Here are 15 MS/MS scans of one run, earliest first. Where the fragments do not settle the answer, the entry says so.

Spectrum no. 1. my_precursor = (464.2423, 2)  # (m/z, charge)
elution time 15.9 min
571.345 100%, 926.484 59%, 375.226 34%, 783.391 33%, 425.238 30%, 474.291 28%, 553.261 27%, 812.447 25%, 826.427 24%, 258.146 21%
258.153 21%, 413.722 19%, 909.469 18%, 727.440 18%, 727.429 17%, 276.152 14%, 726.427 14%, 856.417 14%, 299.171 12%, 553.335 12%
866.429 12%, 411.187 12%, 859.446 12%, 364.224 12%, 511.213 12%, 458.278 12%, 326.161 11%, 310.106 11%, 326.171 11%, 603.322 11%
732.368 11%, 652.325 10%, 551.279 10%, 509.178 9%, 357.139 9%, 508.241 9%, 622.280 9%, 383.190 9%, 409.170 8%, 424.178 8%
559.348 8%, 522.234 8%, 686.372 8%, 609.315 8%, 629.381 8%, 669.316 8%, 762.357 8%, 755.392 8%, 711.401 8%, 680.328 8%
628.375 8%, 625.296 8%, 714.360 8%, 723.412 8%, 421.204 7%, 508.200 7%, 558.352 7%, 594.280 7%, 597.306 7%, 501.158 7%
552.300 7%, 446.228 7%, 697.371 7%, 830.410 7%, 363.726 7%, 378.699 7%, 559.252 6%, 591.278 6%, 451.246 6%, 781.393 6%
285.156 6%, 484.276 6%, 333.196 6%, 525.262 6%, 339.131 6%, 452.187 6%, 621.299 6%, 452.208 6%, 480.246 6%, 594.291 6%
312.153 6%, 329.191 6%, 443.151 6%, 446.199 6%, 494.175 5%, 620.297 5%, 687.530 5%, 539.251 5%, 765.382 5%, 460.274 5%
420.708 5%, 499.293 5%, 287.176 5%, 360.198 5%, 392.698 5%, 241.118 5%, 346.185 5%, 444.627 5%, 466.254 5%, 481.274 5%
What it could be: {"TAS(-18.01)DPVVEK": "moderate", "T(-18.01)ASDPVVEK": "very weak"}
Labelled peaks, assuming the first: [(258.146, "y2-H2O"), (276.152, "y2"), (312.153, "int. DPV"), (339.131, "b4-H2O"), (357.139, "b4"), (375.226, "y3"), (413.722, "y8++"), (425.238, "int. PVVE"), (474.291, "y4"), (525.262, "a6"), (553.261, "b6"), (553.335, "y5-H2O"), (571.345, "y5"), (652.325, "b7"), (686.372, "y6"), (755.392, "y7"), (826.427, "y8")]

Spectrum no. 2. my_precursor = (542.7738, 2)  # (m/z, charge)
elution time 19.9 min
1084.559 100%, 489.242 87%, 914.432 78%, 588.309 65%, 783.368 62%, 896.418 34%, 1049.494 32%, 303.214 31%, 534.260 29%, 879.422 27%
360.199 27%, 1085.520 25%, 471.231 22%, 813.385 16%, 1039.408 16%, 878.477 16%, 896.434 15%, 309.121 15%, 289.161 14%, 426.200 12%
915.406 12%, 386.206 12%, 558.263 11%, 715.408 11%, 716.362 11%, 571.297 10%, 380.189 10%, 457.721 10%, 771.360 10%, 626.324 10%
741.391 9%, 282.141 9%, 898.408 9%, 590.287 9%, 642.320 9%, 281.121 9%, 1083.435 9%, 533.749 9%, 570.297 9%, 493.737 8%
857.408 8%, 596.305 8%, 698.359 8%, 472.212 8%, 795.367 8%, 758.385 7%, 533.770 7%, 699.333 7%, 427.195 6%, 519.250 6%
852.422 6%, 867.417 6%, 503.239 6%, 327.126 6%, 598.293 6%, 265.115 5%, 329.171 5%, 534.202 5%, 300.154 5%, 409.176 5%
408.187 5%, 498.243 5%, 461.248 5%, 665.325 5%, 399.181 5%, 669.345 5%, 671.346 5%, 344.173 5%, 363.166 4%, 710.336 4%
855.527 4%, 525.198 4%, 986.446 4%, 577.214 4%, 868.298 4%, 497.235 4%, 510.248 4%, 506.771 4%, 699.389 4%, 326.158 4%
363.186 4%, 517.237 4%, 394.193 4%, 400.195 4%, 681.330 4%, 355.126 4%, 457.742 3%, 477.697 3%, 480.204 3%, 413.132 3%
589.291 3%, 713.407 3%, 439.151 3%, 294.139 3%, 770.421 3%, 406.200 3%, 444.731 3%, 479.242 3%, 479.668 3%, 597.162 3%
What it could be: {"GLES(-18.01)QVEANR": "moderate", "GLE(-18.01)SQVEANR": "very weak"}
Labelled peaks, assuming the first: [(282.141, "b3-H2O"), (289.161, "y2"), (300.154, "b3"), (360.199, "y3"), (426.200, "int. ES(-18.01)QV"), (457.721, "y8++"), (471.231, "y4-H2O"), (472.212, "y4-NH3"), (480.204, "b5-NH3"), (489.242, "y4"), (497.235, "b5"), (533.770, "prec-H2O++"), (534.260, "prec-NH3++"), (570.297, "y5-H2O"), (588.309, "y5"), (596.305, "b6"), (698.359, "y6-H2O"), (699.333, "y6-NH3"), (716.362, "y6"), (896.418, "y8-H2O"), (914.432, "y8")]

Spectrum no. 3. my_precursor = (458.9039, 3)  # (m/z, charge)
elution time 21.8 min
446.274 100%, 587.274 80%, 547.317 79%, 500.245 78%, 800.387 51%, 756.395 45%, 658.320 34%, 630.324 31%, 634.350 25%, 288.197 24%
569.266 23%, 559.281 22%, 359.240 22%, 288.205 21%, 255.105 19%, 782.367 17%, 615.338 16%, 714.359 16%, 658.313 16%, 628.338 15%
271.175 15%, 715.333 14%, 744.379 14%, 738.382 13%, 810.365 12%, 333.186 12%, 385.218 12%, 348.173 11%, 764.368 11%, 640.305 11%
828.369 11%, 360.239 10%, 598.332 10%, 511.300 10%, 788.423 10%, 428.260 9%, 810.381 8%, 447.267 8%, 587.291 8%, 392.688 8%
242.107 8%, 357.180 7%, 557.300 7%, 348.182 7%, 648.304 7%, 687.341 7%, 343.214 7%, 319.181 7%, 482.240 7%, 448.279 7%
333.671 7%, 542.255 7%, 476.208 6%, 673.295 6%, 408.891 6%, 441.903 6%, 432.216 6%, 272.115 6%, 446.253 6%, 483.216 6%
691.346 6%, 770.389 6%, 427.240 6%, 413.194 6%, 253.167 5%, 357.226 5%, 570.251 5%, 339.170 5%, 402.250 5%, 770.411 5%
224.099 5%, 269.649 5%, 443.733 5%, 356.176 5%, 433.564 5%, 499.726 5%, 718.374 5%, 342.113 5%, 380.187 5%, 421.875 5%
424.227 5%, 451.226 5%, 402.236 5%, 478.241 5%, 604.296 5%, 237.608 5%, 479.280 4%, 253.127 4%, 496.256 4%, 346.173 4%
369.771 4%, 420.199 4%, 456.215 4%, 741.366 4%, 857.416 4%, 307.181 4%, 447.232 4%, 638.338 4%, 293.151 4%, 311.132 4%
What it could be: {"DRLDSAT(-18.01)STSALR": "moderate", "DRLDSATS(-18.01)TSALR": "very weak"}
Labelled peaks, assuming the first: [(255.105, "b2-NH3"), (271.175, "y2-NH3"), (288.205, "y2"), (357.226, "a3"), (359.240, "y3"), (385.218, "b3"), (428.260, "y4-H2O"), (446.274, "y4"), (456.215, "b9-H2O++"), (482.240, "b4-H2O"), (483.216, "b4-NH3"), (499.726, "b10-H2O++"), (500.245, "b4"), (547.317, "y5"), (559.281, "a5"), (569.266, "b5-H2O"), (570.251, "b5-NH3"), (587.274, "b5"), (634.350, "y6"), (640.305, "b6-H2O"), (658.313, "b6"), (770.411, "y8-H2O"), (788.423, "y8"), (800.387, "a8"), (810.381, "b8-H2O"), (828.369, "b8")]

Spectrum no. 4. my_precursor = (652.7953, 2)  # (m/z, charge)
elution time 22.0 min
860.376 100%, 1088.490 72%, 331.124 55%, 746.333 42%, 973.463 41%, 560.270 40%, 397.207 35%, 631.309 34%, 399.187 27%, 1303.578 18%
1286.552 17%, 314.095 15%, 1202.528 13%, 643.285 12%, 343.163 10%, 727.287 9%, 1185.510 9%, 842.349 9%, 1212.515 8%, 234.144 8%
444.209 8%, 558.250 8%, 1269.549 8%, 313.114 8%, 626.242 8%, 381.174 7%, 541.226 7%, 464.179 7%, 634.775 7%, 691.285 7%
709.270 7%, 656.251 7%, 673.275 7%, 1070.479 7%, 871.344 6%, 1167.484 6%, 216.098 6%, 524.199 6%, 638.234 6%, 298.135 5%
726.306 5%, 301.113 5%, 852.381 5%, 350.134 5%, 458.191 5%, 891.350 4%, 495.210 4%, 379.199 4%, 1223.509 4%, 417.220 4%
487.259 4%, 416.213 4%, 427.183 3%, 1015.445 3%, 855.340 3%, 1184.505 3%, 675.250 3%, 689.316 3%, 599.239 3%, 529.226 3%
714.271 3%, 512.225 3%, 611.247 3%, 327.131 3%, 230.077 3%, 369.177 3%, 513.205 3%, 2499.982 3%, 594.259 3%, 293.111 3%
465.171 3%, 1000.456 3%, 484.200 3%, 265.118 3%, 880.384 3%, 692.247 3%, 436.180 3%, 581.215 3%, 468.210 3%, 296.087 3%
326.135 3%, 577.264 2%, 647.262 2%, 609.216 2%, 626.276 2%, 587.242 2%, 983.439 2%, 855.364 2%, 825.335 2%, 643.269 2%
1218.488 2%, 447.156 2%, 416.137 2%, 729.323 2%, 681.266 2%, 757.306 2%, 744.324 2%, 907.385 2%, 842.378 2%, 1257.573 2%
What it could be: unknown

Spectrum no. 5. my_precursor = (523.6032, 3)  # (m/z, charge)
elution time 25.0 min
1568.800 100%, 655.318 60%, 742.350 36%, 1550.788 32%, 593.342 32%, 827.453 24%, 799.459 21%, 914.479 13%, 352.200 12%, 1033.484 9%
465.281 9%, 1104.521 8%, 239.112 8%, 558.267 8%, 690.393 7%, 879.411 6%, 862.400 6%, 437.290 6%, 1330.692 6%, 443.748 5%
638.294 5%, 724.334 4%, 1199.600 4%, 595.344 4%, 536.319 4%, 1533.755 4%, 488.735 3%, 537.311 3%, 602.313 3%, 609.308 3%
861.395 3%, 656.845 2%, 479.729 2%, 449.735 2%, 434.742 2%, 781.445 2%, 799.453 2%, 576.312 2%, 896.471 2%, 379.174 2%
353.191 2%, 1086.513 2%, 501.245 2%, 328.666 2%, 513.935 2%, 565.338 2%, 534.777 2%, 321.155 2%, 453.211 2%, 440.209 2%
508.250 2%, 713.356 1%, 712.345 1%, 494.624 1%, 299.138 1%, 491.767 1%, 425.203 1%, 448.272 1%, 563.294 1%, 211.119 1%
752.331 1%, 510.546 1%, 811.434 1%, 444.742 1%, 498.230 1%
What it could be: not identified

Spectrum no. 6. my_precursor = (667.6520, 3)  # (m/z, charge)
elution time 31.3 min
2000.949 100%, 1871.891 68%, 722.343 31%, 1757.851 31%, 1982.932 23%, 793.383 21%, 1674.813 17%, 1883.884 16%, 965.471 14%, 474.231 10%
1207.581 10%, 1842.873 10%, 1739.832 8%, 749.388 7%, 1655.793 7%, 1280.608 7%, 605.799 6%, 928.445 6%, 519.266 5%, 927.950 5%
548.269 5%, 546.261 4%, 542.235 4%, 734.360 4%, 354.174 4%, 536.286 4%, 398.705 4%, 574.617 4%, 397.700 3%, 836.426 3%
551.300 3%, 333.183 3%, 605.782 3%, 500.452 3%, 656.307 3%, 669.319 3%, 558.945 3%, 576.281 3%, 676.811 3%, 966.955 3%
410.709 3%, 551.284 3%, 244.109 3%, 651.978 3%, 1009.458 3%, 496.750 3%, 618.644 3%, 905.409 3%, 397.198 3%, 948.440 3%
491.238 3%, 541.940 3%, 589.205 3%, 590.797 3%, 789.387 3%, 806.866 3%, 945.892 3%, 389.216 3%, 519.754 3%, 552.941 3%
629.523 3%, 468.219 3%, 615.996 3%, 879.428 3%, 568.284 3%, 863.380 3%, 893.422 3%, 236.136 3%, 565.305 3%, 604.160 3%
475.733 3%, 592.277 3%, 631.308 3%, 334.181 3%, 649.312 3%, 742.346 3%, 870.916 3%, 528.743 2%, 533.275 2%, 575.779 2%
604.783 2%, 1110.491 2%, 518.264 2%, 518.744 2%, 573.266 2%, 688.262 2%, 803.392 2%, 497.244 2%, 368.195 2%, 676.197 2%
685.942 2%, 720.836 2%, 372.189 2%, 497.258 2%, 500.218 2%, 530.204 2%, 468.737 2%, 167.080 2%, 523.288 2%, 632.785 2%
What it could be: {"GWT(-18.01)PDRVPTSEAGEFANGK": "strong"}
Modifications: dehydration on T3; Molecular formula: C88H129N25O29
Labelled peaks: [(244.109, "b2"), (372.189, "y4-NH3"), (389.216, "y4"), (397.198, "y8++"), (397.700, "b7++"), (496.750, "b9++"), (519.266, "y5-NH3"), (536.286, "y5"), (558.945, "y16+++"), (604.783, "b11++"), (631.308, "b12-H2O++"), (722.343, "y7"), (789.387, "y15++"), (793.383, "y8"), (806.866, "b15++"), (870.916, "y17-NH3++"), (879.428, "y17++"), (905.409, "y9-NH3"), (1009.458, "y10"), (1110.491, "y11"), (1207.581, "y12"), (1674.813, "y16"), (1739.832, "y17-H2O"), (1757.851, "y17"), (2000.949, "prec")]

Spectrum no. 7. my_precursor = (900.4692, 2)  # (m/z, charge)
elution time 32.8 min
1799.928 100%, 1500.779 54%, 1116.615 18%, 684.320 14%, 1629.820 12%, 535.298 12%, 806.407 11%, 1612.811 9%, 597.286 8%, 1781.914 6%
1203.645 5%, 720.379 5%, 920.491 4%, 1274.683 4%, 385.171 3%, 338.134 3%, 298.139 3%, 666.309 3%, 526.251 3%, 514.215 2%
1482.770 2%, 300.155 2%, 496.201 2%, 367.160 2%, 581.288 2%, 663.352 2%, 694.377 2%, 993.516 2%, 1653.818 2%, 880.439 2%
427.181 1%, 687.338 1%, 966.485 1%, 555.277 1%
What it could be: {"AVEPEASPVLSGGAPGPHK": "very strong"}
Modifications: none; Molecular formula: C79H126N22O26
Labelled peaks: [(298.139, "int. PEA"), (300.155, "b3"), (385.171, "int. PEAS"), (427.181, "int. EPEA"), (526.251, "b5"), (535.298, "y5"), (581.288, "int. PEASPV"), (597.286, "b6"), (663.352, "y7"), (666.309, "b7-H2O"), (684.320, "b7"), (720.379, "y8"), (806.407, "y17-H2O++"), (880.439, "b9"), (920.491, "y10"), (993.516, "b10"), (1116.615, "y12"), (1203.645, "y13"), (1274.683, "y14"), (1482.770, "y16-H2O"), (1500.779, "y16"), (1629.820, "y17"), (1653.818, "b18"), (1799.928, "prec")]

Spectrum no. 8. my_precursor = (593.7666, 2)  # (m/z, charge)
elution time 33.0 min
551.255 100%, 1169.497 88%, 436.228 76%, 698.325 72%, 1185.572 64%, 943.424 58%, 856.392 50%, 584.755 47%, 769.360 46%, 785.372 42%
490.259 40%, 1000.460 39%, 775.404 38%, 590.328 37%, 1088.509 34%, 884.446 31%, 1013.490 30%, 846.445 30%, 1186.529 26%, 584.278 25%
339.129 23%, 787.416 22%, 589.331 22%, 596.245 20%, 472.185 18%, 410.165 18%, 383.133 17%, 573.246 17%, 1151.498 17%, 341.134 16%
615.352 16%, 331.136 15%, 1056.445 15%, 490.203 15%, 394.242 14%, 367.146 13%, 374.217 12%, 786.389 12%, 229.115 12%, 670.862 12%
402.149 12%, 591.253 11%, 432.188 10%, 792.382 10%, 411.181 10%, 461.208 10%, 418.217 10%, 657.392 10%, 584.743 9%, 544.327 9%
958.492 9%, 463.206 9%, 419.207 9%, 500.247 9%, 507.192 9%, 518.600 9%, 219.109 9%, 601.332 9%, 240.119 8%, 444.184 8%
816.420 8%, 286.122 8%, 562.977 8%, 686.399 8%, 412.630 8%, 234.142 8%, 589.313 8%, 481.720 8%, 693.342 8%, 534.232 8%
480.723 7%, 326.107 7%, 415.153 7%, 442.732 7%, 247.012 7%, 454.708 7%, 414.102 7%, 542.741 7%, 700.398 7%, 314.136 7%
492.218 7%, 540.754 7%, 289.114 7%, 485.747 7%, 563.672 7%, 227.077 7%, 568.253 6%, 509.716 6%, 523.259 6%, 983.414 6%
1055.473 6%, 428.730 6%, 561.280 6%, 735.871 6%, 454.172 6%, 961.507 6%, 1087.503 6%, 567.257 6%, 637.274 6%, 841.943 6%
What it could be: {"WGSSAFN(+0.98)NFR": "very strong"}
Modifications: deamidation on N7; Molecular formula: C54H71N15O16
Labelled peaks: [(331.136, "b3"), (418.217, "y3-H2O"), (419.207, "y3-NH3"), (436.228, "y3"), (463.206, "y8-H2O++"), (492.218, "y9-NH3++"), (534.232, "y4-NH3"), (551.255, "y4"), (584.755, "prec-H2O++"), (698.325, "y5"), (769.360, "y6"), (856.392, "y7"), (943.424, "y8"), (983.414, "y9-NH3"), (1186.529, "prec")]

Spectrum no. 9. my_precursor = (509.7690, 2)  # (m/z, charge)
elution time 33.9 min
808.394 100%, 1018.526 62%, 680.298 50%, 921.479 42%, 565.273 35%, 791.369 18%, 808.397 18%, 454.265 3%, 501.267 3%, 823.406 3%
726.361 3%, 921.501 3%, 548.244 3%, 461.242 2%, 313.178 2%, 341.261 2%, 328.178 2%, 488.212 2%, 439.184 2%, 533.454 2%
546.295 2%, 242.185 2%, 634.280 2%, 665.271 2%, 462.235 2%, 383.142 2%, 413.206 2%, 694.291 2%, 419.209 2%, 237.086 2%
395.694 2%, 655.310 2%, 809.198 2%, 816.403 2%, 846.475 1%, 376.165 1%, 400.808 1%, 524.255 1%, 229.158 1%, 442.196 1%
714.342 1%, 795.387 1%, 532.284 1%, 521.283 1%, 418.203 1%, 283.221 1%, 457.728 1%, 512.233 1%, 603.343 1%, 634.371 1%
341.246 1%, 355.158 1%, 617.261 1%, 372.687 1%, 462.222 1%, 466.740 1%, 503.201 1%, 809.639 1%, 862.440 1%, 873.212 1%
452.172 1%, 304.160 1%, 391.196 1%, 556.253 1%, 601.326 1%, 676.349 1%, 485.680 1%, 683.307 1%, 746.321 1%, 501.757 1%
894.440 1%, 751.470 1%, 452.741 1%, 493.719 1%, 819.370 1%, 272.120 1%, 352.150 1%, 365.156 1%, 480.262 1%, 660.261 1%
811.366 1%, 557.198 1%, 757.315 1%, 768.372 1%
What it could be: {"PIKDFNER": "very strong"}
Modifications: none; Molecular formula: C45H71N13O14
Labelled peaks: [(242.185, "int. IK"), (304.160, "y2"), (391.196, "int. KDF"), (395.694, "y6-H2O++"), (418.203, "y3"), (454.265, "b4"), (461.242, "y7++"), (548.244, "y4-NH3"), (565.273, "y4"), (601.326, "b5"), (680.298, "y5"), (791.369, "y6-NH3"), (808.394, "y6"), (921.479, "y7"), (1018.526, "prec")]

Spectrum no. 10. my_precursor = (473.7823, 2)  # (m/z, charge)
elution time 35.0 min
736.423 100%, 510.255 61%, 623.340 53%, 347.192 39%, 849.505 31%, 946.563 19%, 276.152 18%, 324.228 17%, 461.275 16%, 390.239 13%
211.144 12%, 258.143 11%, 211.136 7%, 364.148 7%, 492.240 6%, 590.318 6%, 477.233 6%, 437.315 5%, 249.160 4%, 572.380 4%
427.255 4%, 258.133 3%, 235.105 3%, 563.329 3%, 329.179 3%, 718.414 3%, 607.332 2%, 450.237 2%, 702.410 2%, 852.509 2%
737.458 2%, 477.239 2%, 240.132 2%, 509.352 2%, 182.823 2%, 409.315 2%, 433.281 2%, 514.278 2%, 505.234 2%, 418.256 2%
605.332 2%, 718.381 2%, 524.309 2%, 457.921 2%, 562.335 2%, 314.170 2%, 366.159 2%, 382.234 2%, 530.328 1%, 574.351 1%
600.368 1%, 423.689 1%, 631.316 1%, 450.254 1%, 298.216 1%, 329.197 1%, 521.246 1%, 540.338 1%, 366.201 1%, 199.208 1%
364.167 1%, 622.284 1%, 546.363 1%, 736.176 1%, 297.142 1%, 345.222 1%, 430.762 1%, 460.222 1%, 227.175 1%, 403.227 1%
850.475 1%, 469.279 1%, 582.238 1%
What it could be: {"PLLIYAEK": "very strong"}
Modifications: none; Molecular formula: C46H75N9O12
Labelled peaks: [(211.144, "b2"), (227.175, "int. LL"), (235.105, "int. YA"), (258.143, "y2-H2O"), (276.152, "y2"), (324.228, "b3"), (329.179, "y3-H2O"), (347.192, "y3"), (364.148, "int. YAE"), (390.239, "int. LIY"), (409.315, "a4"), (437.315, "b4"), (461.275, "int. LIYA"), (477.233, "int. IYAE"), (492.240, "y4-H2O"), (510.255, "y4"), (572.380, "a5"), (600.368, "b5"), (605.332, "y5-H2O"), (623.340, "y5"), (718.414, "y6-H2O"), (736.423, "y6"), (849.505, "y7"), (946.563, "prec")]

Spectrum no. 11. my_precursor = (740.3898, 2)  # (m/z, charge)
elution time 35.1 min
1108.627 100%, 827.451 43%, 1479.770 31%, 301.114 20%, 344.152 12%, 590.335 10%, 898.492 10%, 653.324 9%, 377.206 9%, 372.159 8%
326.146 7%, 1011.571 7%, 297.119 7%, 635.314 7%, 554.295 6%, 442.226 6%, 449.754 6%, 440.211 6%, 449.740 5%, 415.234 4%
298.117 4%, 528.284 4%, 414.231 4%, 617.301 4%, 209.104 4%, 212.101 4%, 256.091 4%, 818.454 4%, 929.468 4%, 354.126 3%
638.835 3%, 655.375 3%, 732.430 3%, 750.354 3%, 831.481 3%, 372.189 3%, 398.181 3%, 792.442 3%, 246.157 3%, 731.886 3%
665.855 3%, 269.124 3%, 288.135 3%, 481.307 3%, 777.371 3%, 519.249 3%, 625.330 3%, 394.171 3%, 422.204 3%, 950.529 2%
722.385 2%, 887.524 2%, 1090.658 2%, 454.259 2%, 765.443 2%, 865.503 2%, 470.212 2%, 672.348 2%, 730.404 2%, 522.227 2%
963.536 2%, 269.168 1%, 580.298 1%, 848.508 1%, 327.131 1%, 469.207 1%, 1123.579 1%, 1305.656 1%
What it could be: {"GGEGAPLAPIYHAAR": "very strong"}
Modifications: none; Molecular formula: C66H102N20O19
Labelled peaks: [(209.104, "int. HA"), (246.157, "y2"), (301.114, "b4"), (372.159, "b5"), (414.231, "y7++"), (449.754, "y8++"), (454.259, "y4"), (469.207, "b6"), (590.335, "y11++"), (625.330, "a8"), (635.314, "b8-H2O"), (653.324, "b8"), (730.404, "y6"), (731.886, "prec-NH3++"), (827.451, "y7"), (898.492, "y8"), (1011.571, "y9"), (1108.627, "y10"), (1305.656, "b14"), (1479.770, "prec")]

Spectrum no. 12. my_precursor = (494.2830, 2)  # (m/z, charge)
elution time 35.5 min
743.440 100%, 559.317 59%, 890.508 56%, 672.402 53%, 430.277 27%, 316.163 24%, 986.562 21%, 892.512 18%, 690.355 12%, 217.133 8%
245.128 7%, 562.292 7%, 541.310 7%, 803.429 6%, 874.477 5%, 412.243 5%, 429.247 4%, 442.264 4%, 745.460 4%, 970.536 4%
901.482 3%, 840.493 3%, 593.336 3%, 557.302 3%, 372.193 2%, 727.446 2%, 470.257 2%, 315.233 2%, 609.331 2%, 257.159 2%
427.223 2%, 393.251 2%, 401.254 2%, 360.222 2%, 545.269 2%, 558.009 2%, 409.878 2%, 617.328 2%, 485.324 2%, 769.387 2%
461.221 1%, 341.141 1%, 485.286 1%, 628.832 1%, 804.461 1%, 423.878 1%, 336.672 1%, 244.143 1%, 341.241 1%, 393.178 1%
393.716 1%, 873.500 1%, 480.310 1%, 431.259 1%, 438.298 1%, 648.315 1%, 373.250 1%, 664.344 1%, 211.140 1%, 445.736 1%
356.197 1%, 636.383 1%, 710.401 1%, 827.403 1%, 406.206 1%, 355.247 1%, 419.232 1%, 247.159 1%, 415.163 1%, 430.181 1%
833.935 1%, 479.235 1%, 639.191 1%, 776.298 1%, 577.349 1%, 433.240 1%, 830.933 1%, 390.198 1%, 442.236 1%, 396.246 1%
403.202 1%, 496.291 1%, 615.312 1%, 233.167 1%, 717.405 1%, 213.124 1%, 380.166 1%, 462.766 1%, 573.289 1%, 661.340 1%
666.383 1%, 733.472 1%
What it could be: {"PFAIEGVVR": "very strong"}
Modifications: none; Molecular formula: C46H74N12O12
Labelled peaks: [(217.133, "a2"), (245.128, "b2"), (257.159, "y2-NH3"), (316.163, "b3"), (373.250, "y3"), (401.254, "a4"), (429.247, "b4"), (430.277, "y4"), (541.310, "y5-H2O"), (559.317, "y5"), (615.312, "b6"), (672.402, "y6"), (743.440, "y7"), (890.508, "y8")]

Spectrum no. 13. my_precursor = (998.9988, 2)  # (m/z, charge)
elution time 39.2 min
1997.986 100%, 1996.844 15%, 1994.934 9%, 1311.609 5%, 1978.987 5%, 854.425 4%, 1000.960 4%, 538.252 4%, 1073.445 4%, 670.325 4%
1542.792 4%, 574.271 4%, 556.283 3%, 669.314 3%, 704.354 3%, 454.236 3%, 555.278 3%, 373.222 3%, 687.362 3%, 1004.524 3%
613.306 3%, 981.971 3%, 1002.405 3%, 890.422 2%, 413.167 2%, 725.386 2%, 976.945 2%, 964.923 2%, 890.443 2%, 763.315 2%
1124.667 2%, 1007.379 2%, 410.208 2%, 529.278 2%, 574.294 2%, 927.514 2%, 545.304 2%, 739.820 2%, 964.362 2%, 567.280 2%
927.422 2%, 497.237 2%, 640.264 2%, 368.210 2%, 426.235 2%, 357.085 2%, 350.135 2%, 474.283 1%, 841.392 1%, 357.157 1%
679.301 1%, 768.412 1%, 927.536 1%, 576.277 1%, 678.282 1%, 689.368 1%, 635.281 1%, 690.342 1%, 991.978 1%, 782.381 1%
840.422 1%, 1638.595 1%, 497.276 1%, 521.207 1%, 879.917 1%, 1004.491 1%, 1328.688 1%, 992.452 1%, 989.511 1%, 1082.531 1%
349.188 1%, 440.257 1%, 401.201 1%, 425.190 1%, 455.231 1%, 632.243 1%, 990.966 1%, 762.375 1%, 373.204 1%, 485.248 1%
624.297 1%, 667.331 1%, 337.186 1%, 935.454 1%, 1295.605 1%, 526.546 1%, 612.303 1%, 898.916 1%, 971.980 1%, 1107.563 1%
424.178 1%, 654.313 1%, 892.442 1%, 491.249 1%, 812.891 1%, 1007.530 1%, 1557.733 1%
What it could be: {"GPDAITGGPEVIWTQ(+0.98)TPTR": "weak"}
Labelled peaks: [(373.222, "y3"), (426.235, "a5"), (454.236, "b5"), (555.278, "b6"), (612.303, "b7"), (669.314, "b8"), (704.354, "y6"), (890.443, "y7"), (1107.563, "b12"), (1328.688, "y11")]

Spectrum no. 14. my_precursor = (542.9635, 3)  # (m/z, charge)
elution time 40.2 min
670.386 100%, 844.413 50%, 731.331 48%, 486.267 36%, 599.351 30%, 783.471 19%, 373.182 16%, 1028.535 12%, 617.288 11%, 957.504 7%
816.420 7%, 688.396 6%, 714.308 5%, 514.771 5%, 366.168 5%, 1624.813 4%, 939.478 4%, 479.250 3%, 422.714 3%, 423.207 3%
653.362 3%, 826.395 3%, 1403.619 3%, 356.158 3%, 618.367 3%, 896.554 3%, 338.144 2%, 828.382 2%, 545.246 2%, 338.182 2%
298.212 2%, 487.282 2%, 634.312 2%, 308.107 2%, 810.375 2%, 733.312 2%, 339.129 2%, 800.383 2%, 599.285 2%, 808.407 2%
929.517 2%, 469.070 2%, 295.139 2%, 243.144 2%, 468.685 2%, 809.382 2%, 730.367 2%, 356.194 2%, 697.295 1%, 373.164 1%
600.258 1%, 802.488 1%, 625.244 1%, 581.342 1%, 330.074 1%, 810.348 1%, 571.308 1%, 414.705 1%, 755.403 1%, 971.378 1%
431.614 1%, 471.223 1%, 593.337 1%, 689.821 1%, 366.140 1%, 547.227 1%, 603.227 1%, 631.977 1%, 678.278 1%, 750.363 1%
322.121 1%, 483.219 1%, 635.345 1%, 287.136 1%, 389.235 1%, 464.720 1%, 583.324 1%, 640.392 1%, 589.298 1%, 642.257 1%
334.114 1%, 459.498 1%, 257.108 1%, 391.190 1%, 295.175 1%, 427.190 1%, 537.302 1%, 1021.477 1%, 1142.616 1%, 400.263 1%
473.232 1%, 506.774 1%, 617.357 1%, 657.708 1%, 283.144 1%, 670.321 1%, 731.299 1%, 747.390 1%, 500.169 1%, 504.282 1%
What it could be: {"KGNTSENLIALLES(-18.01)R": "weak", "KGNTSENLIALLE(-18.01)SR": "very weak"}
Labelled peaks, assuming the first: [(298.212, "int. LIA"), (356.158, "y3-NH3"), (366.168, "b7++"), (373.182, "y3"), (422.714, "b8++"), (471.223, "b5-NH3"), (479.250, "b9++"), (486.267, "y4"), (514.771, "b10++"), (571.308, "b11++"), (581.342, "y5-H2O"), (599.351, "y5"), (600.258, "b6-NH3"), (617.288, "b6"), (653.362, "y6-NH3"), (670.386, "y6"), (714.308, "b7-NH3"), (731.331, "b7"), (783.471, "y7"), (816.420, "a8"), (844.413, "b8"), (896.554, "y8"), (957.504, "b9"), (1028.535, "b10")]

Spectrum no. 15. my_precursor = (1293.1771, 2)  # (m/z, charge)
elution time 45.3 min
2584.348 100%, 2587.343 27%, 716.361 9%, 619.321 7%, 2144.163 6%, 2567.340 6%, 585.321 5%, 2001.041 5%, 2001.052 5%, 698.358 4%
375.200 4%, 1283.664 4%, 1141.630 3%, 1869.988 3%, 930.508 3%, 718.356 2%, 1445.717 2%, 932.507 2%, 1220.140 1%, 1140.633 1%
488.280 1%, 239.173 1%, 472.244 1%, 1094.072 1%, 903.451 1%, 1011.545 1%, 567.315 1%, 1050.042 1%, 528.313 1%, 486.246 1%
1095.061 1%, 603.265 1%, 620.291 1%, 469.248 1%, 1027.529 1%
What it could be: {"VIDASVMPTLIGGNTN(+0.98)APTIMIAER": "weak", "VIDASVMPTLIGGN(+0.98)TNAPTIMIAER": "weak", "VIDASVMPTLIGGNTNAPTIMIAER picked at isotope +1": "very weak"}
Labelled peaks, assuming the first: [(375.200, "y3"), (488.280, "y4"), (567.315, "b6-H2O"), (585.321, "b6"), (619.321, "y5"), (698.358, "b7-H2O"), (716.361, "b7"), (930.508, "y8"), (1094.072, "y21++"), (1140.633, "b11"), (1445.717, "y14"), (1869.988, "y18"), (2001.041, "y19")]

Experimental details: The material is from Caulobacter vibrioides NA1000. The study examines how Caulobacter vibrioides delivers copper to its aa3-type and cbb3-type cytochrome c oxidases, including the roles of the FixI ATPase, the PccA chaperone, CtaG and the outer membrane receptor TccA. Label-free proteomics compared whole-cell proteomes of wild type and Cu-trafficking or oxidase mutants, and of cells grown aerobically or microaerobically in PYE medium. Experimental condition: strain: NA1000; material: whole cells. Enzyme used for proteolysis: trypsin. Acquisition instrument: timsTOF Pro.